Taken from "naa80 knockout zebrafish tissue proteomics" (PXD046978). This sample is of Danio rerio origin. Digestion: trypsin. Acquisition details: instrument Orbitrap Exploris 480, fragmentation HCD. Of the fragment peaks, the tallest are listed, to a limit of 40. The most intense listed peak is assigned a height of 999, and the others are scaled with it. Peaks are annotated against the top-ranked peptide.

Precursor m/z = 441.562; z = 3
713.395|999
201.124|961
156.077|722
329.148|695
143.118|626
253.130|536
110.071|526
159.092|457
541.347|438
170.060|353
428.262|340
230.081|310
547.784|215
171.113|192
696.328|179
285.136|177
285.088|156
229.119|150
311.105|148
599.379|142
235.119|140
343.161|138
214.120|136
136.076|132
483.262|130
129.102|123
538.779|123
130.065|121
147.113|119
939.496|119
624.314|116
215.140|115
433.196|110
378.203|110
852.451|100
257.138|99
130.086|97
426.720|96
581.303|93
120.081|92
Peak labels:
| m/z | ion |
|---|---|
| 110.071 | immonium H |
| 156.077 | y1+ |
| 201.124 | a2+ |
| 229.119 | b2+ |
| 426.720 | y8++ |
| 483.262 | y9++ |
| 538.779 | y10-H2O++ |
| 547.784 | y10++ |
Potential peptides: {"DLEIERPVAGSH": "medium, 80%"}